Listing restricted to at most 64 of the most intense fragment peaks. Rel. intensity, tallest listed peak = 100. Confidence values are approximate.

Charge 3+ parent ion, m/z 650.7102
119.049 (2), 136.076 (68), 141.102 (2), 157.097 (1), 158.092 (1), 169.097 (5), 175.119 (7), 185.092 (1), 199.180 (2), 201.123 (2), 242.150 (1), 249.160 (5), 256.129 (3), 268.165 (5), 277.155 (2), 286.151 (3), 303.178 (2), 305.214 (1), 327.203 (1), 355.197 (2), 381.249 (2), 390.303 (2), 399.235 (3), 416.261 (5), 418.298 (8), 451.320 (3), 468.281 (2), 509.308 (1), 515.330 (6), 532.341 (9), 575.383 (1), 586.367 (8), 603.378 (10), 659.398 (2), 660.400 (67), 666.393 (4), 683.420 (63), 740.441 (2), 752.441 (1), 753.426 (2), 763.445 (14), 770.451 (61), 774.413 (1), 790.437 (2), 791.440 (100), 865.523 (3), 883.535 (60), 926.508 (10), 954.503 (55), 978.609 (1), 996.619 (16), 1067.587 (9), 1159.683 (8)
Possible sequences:
- (tmtpro)-INAGMYILSPAVLQR (prob. 99%)
Formula: C82[13C]7H149N21[15N]2O23S | Calculated mass: 1949.1093 Da | Precursor mass error: -0.3 ppm | Bond coverage: 14 of 14 | Observed mass: 1949.109 Da
Fragment annotation: {"imm(Y)": 136.076, "internal PA-28": 141.102, "internal SP-28": 157.097, "y1-17": 158.092, "internal PA": 169.097, "y1": 175.119, "internal SP": 185.092, "internal LS": 201.123, "internal LQ": 242.150, "internal YI-28": 249.160, "internal SPA": 256.129, "internal PAV": 268.165, "internal YI": 277.155, "y2-17": 286.151, "y2": 303.178, "tag ion": 305.214, "internal SPAV": 355.197, "internal PAVL": 381.249, "a1": 390.303, "y3-17": 399.235, "y3": 416.261, "b1": 418.298, "internal PAVLQ": 509.308, "y4": 515.330, "b2": 532.341, "a3": 575.383, "y5": 586.367, "b3": 603.378, "b4": 660.400, "y6-17": 666.393, "y6": 683.420, "y7-18": 752.441, "y7-17": 753.426, "a5": 763.445, "y7": 770.451, "b5-17": 774.413, "b5": 791.440, "y8-18": 865.523, "y8": 883.535, "a6": 926.508, "b6": 954.503, "y9-18": 978.609, "y9": 996.619, "b7": 1067.587, "y10": 1159.683}

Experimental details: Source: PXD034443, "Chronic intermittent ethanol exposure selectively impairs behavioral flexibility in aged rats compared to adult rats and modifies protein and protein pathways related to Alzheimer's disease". Material from Rattus norvegicus was analysed. Conditions of this sample: material: hippocampus; time: young adult (8 weeks old at start); tmt mix: ethanol gavage and water gavage rats; fraction: 22. Peptides were produced with trypsin as the protease. Measurements were performed with Q Exactive HF as the instrument.